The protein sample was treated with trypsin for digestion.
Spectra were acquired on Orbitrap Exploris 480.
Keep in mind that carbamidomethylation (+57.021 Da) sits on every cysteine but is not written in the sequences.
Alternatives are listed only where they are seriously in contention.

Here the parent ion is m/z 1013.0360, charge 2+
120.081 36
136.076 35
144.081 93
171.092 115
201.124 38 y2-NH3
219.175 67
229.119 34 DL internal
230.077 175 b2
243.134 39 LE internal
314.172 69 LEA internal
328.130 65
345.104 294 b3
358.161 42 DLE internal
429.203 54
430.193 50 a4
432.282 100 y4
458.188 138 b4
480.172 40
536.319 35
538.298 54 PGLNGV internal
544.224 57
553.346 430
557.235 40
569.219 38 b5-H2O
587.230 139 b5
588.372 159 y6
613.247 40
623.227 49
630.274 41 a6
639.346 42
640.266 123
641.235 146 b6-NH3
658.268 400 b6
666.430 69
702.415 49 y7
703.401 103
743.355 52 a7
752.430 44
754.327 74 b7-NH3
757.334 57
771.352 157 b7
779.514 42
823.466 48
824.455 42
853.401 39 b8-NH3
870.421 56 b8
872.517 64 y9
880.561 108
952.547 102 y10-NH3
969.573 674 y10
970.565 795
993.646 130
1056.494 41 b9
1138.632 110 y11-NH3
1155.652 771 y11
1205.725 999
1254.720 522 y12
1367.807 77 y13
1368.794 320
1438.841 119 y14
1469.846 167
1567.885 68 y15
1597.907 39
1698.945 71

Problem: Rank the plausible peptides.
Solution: NDDLEAIVWPGLNGVTLAK (near certain)

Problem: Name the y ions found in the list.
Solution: y4, y6, y7, y9, y10, y11, y12, y13, y14 and y15.